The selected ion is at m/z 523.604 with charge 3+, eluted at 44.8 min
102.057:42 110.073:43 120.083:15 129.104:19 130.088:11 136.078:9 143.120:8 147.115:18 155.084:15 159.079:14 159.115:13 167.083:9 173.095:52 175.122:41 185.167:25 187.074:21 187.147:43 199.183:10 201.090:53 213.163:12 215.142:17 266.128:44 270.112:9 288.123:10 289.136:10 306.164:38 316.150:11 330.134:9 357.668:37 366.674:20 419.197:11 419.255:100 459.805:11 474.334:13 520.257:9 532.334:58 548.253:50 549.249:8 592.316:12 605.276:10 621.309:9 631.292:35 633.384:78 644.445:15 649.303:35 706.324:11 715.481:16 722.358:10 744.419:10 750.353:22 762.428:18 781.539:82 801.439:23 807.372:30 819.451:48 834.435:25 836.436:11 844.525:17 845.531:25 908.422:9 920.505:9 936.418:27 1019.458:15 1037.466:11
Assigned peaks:
175.12,y1 +R
306.16,y2 +M
532.33,y4 +IL
633.38,y5 +T
762.43,y6 +E
819.45,y7 +G
920.51,y8 +T
548.25,b4
649.30,b5 +T
750.35,b6 +T
807.37,b7 +G
936.42,b8 +E
1037.47,b9 +T
289.14,y2-NH3
744.42,y6-H2O
801.44,y7-H2O
631.29,b5-H2O
316.15,b5-H2O^2
366.67,b6-H2O^2
1019.46,b9-H2O
520.26,a4
621.31,a5
722.36,a6
908.42,a8
270.11,int TGE-H2O
288.12,int TGE
102.06,imm(E)
120.08,imm(F)
Suggested sequence: RFDETTGETILMR [firm, 99%]
Modifications: none
Elemental formula: C66H109N19O23S
Backbone bonds with an ion: 8 of 12
Source protein: Aspartyl/glutamyl-tRNA(Asn/Gln) amidotransferase subunit B (gatB, A0A2R7ZYQ8)
Taxon: Carnobacterium divergens

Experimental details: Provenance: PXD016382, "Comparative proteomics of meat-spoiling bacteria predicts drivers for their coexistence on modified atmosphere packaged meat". Conditions of this sample: material: bacterial cells; medium: meat simulation medium; time: exponential growth phase. The protein sample was treated with trypsin for digestion. Spectra were acquired by HCD fragmentation; the instrument was Q Exactive HF-X.